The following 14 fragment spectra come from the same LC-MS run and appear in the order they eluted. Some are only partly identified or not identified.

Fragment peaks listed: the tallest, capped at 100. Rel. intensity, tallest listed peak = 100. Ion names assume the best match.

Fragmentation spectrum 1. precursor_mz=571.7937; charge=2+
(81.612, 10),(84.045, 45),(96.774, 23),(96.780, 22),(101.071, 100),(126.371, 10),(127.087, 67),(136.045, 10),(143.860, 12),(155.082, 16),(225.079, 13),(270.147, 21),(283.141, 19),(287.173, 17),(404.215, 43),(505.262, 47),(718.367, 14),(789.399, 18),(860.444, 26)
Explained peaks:
* 404.22 = y3
* 505.26 = y4
* 718.37 = y6
* 789.40 = y7
* 860.44 = y8
* 155.08 = b2
* 283.14 = b3
* 127.09 = a2
* 287.17 = int. TK(+57.02)
* 84.05 = immonium E-H2O
* 101.07 = immonium Q
Possible identities:
1) GPQAANVTK(+57.02)EA - favoured, 70%
2) GPQAANVTKE(+57.02)A - outside chance, 5%
Localization is not certain.
Precursor neutral mass: 1141.573 Da

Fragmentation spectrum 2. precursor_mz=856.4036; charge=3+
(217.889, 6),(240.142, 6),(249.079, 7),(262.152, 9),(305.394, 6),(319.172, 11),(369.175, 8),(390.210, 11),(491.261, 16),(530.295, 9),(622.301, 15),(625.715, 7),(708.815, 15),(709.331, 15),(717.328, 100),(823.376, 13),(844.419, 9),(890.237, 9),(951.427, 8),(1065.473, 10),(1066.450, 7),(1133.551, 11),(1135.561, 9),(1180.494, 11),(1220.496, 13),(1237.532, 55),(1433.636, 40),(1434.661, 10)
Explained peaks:
* 262.15 = y2
* 319.17 = y3
* 390.21 = y4
* 491.26 = y5
* 622.30 = y6
* 709.33 = y7
* 823.38 = y8
* 951.43 = y9
* 1065.47 = y10
* 1180.49 = y11
* 1237.53 = y12
* 1433.64 = y14
* 717.33 = y14²⁺
* 530.30 = b5
* 1133.55 = b11
* 1220.50 = y12-NH3
* 708.82 = y14-NH3²⁺
* 369.18 = int. PVGD
Possible identities:
1) SSNKLTTSWGAPVGDNQNSMTAGSR isolated at M+1 - secure, 99%
Modifications: none
Precursor neutral mass: 2566.189 Da (M+1 peak)

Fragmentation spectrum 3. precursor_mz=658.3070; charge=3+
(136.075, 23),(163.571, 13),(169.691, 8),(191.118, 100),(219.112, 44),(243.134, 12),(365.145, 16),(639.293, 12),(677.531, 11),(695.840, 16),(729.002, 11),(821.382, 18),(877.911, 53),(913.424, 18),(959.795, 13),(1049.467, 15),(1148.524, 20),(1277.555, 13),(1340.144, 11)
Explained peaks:
* 1049.47 = y8
* 1148.52 = y9
* 1277.56 = y10
* 639.29 = y10²⁺
* 695.84 = y11²⁺
* 877.91 = y14²⁺
* 913.42 = y15²⁺
* 219.11 = b2
* 191.12 = a2
* 243.13 = int. LE
* 365.15 = int. NSY
* 136.08 = immonium Y
Possible identities:
1) FANSYLEVMN(+0.98)ERENQK - uncertain, 50%
2) FANSYLEVMNEREN(+0.98)QK - outside chance, 30%
Localization is not certain.
Precursor neutral mass: 1971.899 Da

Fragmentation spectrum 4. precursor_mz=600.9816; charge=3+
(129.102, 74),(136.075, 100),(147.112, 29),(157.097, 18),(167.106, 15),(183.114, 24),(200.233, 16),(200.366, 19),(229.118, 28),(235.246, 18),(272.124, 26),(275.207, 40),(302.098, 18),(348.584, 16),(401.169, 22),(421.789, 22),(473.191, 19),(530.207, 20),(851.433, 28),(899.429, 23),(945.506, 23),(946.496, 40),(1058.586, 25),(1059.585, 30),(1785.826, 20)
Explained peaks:
* 147.11 = y1
* 275.21 = y2
* 946.50 = y8
* 1059.59 = y9
* 851.43 = y15²⁺
* 157.10 = b2
* 272.12 = b3
* 401.17 = b4
* 129.10 = a2
* 229.12 = int. EV
* 302.10 = int. GDE
* 473.19 = int. DEVE
Possible identities:
1) VGDEVEIIGLQEEN(+0.98)KK - secure, 98%
Modifications: deamidation on N14
Precursor neutral mass: 1799.923 Da

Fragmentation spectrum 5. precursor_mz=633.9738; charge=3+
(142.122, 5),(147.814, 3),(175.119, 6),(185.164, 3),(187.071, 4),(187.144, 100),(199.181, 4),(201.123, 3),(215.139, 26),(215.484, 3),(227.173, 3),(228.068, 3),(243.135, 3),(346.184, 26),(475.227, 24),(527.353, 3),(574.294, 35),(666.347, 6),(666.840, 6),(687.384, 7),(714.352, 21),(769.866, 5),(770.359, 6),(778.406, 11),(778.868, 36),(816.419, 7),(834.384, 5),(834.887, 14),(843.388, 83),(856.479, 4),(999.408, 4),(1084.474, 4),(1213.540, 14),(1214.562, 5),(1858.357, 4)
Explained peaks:
* 175.12 = y1
* 346.18 = y3
* 475.23 = y4
* 574.29 = y5
* 687.38 = y6
* 816.42 = y7
* 778.87 = y14²⁺
* 843.39 = y15²⁺
* 215.14 = b2
* 1084.47 = b10
* 1213.54 = b11
* 769.87 = y14-H2O²⁺
* 770.36 = y14-NH3²⁺
* 834.38 = y15-H2O²⁺
* 834.89 = y15-NH3²⁺
* 187.14 = a2
* 187.07 = int. EG
* 243.14 = int. LE
Possible identities:
1) TLEEGQAVSFEIVEGNR plus a sodium ion in place of a proton (+21.982 Da), site not determined - probable, 90%
Precursor neutral mass: 1898.900 Da

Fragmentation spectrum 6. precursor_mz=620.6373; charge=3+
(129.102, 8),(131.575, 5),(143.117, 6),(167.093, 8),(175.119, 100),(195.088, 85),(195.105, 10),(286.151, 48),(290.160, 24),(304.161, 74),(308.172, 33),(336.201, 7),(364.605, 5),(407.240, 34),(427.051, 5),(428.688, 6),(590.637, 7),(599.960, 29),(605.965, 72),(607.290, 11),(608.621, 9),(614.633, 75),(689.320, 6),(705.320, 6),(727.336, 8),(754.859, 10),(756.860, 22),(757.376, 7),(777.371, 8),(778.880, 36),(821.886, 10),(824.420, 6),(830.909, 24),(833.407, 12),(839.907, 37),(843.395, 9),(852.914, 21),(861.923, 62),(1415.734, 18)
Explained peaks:
* 175.12 = y1
* 304.16 = y2
* 727.34 = y12²⁺
* 833.41 = y14²⁺
* 861.92 = y15²⁺
* 195.09 = b2
* 308.17 = b3
* 407.24 = b4
* 607.29 = b11²⁺
* 778.88 = b14²⁺
* 843.40 = b15²⁺
* 286.15 = y2-H2O
* 852.91 = y15-H2O²⁺
* 290.16 = b3-H2O
* 167.09 = a2
* 614.63 = prec-H2O³⁺
Possible identities:
1) HGIVPIIC(+57.02)VGETLEER with a calcium ion in place of two protons (+37.947 Da) (unlocalised) - uncertain, 40%
Precursor neutral mass: 1858.890 Da

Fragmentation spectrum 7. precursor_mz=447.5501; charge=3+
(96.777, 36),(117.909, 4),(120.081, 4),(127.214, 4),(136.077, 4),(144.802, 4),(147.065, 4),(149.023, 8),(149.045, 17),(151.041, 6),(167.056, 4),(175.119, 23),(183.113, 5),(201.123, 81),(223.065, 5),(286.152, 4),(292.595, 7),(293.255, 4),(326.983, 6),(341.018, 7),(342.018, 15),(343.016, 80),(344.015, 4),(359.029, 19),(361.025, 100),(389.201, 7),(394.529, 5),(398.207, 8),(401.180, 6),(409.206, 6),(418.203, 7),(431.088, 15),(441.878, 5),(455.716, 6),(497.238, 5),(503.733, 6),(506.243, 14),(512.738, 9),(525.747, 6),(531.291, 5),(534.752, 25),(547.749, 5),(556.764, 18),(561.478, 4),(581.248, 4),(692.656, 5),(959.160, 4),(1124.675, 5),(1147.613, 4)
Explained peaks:
* 175.12 = y1
* 418.20 = y3
* 531.29 = y4
* 455.72 = y7²⁺
* 506.24 = y8²⁺
* 556.76 = y9²⁺
* 409.21 = y10³⁺
* 286.15 = y2-H2O
* 401.18 = y3-NH3
* 497.24 = y8-H2O²⁺
* 201.12 = a2
* 441.88 = prec-NH3³⁺
Possible identities:
1) DLTTDLIINER plus a calcium ion in place of two protons (+37.947 Da), site not determined - probable, 90%
Precursor neutral mass: 1339.628 Da

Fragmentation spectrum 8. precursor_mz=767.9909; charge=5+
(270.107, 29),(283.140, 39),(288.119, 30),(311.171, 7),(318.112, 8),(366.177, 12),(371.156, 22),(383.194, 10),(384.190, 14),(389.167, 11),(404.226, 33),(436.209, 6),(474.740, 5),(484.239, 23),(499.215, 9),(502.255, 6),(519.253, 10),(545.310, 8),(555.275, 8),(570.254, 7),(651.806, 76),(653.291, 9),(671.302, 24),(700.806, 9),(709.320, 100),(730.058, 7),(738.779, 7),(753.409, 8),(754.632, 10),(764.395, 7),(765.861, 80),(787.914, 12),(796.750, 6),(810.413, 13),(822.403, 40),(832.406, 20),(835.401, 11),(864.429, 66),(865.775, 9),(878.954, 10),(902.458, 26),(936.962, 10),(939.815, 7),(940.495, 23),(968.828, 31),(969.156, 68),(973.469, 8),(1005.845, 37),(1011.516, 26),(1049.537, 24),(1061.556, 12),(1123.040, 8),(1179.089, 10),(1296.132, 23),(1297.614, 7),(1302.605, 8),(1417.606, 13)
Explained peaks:
* 404.23 = y3
* 519.25 = y4
* 810.41 = y6
* 973.47 = y7
* 1302.61 = y11
* 651.81 = y11²⁺
* 709.32 = y12²⁺
* 765.86 = y13²⁺
* 822.40 = y14²⁺
* 878.95 = y15²⁺
* 1179.09 = y20²⁺
* 1296.13 = y22²⁺
* 864.43 = y22³⁺
* 939.82 = y24³⁺
* 968.83 = y25³⁺
* 1011.52 = y26³⁺
* 700.81 = y12-NH3²⁺
* 283.14 = b4-H2O
* 384.19 = b5-H2O
* 499.22 = b6-H2O
* 570.25 = b7-H2O
* 671.30 = b8-H2O
* 270.11 = int. ATD-H2O
* 288.12 = int. ATD
* 389.17 = int. TATD
* 969.16 = y25³⁺+i
Possible identities:
1) AGTATDATIQSLLPHLEKDDILIDGGNTYYKDTQR isolated at M+2 - probable, 90%
Modifications: none
Precursor neutral mass: 3834.918 Da (M+2 peak)

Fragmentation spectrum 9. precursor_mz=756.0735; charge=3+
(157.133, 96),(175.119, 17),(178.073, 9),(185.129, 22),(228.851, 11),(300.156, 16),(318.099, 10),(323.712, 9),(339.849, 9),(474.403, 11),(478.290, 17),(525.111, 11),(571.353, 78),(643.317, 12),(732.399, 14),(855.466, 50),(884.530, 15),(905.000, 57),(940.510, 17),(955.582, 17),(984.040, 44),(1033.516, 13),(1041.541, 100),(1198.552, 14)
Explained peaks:
* 175.12 = y1
* 571.35 = y5
* 884.53 = y8
* 955.58 = y9
* 478.29 = y9²⁺
* 855.47 = y15²⁺
* 905.00 = y16²⁺
* 940.51 = y17²⁺
* 984.04 = y18²⁺
* 1041.54 = y19²⁺
* 732.40 = y20³⁺
* 185.13 = b2
* 300.16 = b3
* 1198.55 = b11
* 157.13 = a2
Possible identities:
1) AIDSAVEELTFIAGQKPVVTR + a sodium ion in place of a proton (+21.982 Da) (site open) - probable, 90%
Precursor neutral mass: 2265.199 Da

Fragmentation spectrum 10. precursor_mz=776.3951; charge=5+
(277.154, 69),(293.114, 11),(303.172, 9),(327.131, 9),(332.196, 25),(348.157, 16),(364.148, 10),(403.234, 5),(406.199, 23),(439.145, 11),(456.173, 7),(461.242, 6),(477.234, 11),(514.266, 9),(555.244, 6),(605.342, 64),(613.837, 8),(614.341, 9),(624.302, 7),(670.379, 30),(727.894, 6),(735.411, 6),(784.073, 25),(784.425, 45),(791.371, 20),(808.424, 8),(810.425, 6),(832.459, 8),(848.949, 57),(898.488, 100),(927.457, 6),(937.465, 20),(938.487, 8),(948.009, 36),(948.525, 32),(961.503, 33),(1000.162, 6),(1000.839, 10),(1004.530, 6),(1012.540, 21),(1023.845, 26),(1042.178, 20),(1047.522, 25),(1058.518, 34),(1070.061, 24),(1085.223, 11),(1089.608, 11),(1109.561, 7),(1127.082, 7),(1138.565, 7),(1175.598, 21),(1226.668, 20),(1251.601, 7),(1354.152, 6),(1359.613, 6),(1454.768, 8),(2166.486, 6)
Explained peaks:
* 605.34 = y5
* 303.17 = y5²⁺
* 832.46 = y7
* 961.50 = y8
* 1089.61 = y9
* 1226.67 = y10
* 613.84 = y10²⁺
* 670.38 = y11²⁺
* 1454.77 = y12
* 727.89 = y12²⁺
* 784.43 = y13²⁺
* 848.95 = y14²⁺
* 898.49 = y15²⁺
* 948.01 = y16²⁺
* 1012.54 = y17²⁺
* 1070.06 = y18²⁺
* 1127.08 = y19²⁺
* 1175.60 = y20²⁺
* 784.07 = y20³⁺
* 1354.15 = y23²⁺
* 1000.16 = y25³⁺
* 1023.85 = y26³⁺
* 1047.52 = y27³⁺
* 1085.22 = y28³⁺
* 277.15 = b2
* 406.20 = b3
* 477.23 = b4
* 624.30 = b5
* 808.42 = b7
* 927.46 = b16²⁺
* 293.11 = int. YE
* 327.13 = int. PND
* 332.20 = int. AFL
* 348.16 = int. EAF
* 364.15 = int. YEA
* 403.23 = int. AFLA
* 456.17 = int. PNDE
* 461.24 = int. EAFL
* 555.24 = int. PNDEV
* 614.34 = y10²⁺+i
Possible identities:
1) LYEAFLAAYKENNPNDEVVELDLHKENLPYLGR isolated at M+1 - secure, 98%
Modifications: none
Precursor neutral mass: 3876.939 Da (M+1 peak)

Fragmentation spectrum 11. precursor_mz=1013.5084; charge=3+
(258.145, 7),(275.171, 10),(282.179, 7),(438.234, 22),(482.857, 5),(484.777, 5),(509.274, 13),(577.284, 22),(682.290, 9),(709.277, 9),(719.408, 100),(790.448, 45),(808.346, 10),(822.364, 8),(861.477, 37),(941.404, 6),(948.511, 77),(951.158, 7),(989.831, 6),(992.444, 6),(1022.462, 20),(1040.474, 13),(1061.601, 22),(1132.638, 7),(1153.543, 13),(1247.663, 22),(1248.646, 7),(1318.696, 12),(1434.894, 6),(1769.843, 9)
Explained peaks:
* 275.17 = y2
* 438.23 = y3
* 509.27 = y4
* 719.41 = y6
* 790.45 = y7
* 861.48 = y8
* 948.51 = y9
* 1061.60 = y10
* 1132.64 = y11
* 1247.66 = y12
* 1318.70 = y13
* 1769.84 = y18
* 258.15 = y2-NH3
* 822.36 = b8-CH4SO
* 282.18 = int. APL
Possible identities:
1) QM(+15.99)YSTASTAVIVGGSSYADAISAAPLAYQK isolated at M+1 - probable, 90%
Modifications: oxidation on M2
Precursor neutral mass: 3037.503 Da (M+1 peak)

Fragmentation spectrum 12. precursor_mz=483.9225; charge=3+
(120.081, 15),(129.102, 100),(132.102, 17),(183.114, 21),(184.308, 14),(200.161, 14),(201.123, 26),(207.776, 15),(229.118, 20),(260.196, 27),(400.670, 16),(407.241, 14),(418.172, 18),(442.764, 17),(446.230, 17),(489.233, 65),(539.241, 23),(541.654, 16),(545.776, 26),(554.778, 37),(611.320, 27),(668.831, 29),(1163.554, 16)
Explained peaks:
* 132.10 = y1
* 260.20 = y2
* 554.78 = y10²⁺
* 611.32 = y11²⁺
* 668.83 = y12²⁺
* 229.12 = b2
* 545.78 = y10-H2O²⁺
* 201.12 = a2
Possible identities:
1) LDLPSGVDIEIKL with a calcium ion in place of two protons (+37.947 Da) (unlocalised) - uncertain, 40%
Precursor neutral mass: 1448.746 Da

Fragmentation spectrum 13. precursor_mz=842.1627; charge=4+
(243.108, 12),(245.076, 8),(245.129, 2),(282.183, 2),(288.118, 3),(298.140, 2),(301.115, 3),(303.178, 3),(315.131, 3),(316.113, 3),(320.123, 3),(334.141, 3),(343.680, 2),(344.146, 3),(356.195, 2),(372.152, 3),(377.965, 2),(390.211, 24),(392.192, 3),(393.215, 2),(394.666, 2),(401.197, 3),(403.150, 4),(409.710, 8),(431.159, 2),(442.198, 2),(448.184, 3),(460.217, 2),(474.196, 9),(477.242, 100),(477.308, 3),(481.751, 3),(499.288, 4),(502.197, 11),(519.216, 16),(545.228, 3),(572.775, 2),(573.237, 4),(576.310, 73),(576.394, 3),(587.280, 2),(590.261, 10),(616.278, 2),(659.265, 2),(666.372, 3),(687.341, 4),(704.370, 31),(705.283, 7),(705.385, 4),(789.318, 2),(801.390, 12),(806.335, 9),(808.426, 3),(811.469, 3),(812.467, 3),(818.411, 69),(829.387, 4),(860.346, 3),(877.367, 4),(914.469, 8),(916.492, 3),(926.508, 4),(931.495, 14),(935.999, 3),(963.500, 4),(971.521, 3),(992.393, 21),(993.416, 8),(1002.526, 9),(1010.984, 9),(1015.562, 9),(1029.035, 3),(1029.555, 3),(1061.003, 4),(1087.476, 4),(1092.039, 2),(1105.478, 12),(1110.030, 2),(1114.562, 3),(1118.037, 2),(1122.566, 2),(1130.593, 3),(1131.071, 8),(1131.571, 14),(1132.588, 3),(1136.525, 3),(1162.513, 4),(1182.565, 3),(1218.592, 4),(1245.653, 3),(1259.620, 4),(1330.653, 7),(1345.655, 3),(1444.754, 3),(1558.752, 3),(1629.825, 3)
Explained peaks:
* 303.18 = y2
* 390.21 = y3
* 477.24 = y4
* 576.31 = y5
* 704.37 = y6
* 818.41 = y7
* 409.71 = y7²⁺
* 931.50 = y8
* 1002.53 = y9
* 1131.57 = y10
* 1345.66 = y12
* 1444.75 = y13
* 1629.83 = y14
* 936.00 = y16²⁺
* 971.52 = y17²⁺
* 1029.04 = y18²⁺
* 1131.07 = y20²⁺
* 334.14 = b3
* 448.18 = b4
* 519.22 = b5
* 590.26 = b6
* 705.28 = b7
* 806.34 = b8
* 877.37 = b9
* 992.39 = b10
* 1105.48 = b11
* 1162.51 = b12
* 1010.98 = b19²⁺
* 1118.04 = b21²⁺
* 1182.57 = b22²⁺
* 460.22 = y4-NH3
* 687.34 = y6-NH3
* 343.68 = y6-H2O²⁺
* 801.39 = y7-NH3
* 401.20 = y7-NH3²⁺
* 914.47 = y8-NH3
* 1114.56 = y10-NH3
* 1122.57 = y20-NH3²⁺
* 431.16 = b4-NH3
* 502.20 = b5-NH3
* 573.24 = b6-NH3
* 789.32 = b8-NH3
* 860.35 = b9-NH3
* 1087.48 = b11-H2O
* 243.11 = int. NQ
* 245.08 = int. DE
* 288.12 = int. ADT
* 301.12 = int. ADN
* 315.13 = int. DAQ
* 316.11 = int. DEA
* 320.12 = int. GFD
* 344.15 = int. VDE
* 356.20 = int. INQ
* 372.15 = int. ADNA
* 499.29 = int. K(+57.02)VVD
Possible identities:
1) FADNAADTADIGFDAQLK(+57.02)VVDEAINQVSSQR - probable, 85%
Modifications: carbamidomethylation on K18
Precursor neutral mass: 3364.622 Da

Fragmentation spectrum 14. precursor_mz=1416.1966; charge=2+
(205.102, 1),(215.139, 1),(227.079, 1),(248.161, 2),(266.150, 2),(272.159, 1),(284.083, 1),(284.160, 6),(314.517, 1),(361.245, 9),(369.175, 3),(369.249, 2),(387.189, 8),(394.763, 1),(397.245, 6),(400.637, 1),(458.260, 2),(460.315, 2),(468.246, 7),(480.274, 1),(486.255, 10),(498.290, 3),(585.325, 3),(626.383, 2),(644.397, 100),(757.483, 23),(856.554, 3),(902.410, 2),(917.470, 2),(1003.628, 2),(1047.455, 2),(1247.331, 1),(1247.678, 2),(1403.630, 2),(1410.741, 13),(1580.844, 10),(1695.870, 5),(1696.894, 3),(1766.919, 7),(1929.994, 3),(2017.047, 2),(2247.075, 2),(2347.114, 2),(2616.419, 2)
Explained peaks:
* 248.16 = y2
* 361.25 = y3
* 460.32 = y4
* 644.40 = y6
* 757.48 = y7
* 856.55 = y8
* 1003.63 = y9
* 1247.68 = y11
* 1410.74 = y12
* 1580.84 = y14
* 1695.87 = y15
* 1766.92 = y16
* 1929.99 = y17
* 2017.05 = y18
* 2247.08 = y20
* 272.16 = b3
* 387.19 = b4
* 486.26 = b5
* 585.33 = b6
* 902.41 = b9
* 626.38 = y6-H2O
* 369.18 = b4-H2O
* 468.25 = b5-H2O
* 1047.46 = b10-H2O
* 1403.63 = b14-H2O
* 458.26 = a5
* 215.14 = int. IT
* 266.15 = int. PSV-H2O
* 284.16 = int. PSV
* 397.25 = int. VIPS
* 498.29 = int. PSVIT
Possible identities:
1) SALDVVDDSYAN(+0.98)GIYDEFVIPSVITK - secure, 98%
Modifications: deamidation on N12
Precursor neutral mass: 2830.379 Da

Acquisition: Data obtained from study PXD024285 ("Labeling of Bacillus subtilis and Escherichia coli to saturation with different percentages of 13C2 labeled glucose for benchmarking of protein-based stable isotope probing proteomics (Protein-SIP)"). The study covers Escherichia coli and Bacillus subtilis subsp. subtilis 6051-HGW. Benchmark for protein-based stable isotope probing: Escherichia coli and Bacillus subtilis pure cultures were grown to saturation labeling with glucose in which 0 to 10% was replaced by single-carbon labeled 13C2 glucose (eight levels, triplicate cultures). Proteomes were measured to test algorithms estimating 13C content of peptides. Cell pellets lysed in SDS/DTT buffer at 95 °C, FASP tryptic digestion; 400-800 ng peptides on C18 precolumn and 50 cm PepMap C18 column, 140 min gradient, Q Exactive Plus, MS1 resolution 70,000, data-dependent MS/MS. The sample: strain: ATCC 6051; material: cells; medium: Bacillus minimal medium with glucose; treatment: glucose-2-13C labeling; dose: 0% 13C2 glucose (natural abundance). The protein sample was treated with trypsin for digestion. Mass spectrometer Q Exactive Plus, fragmentation HCD.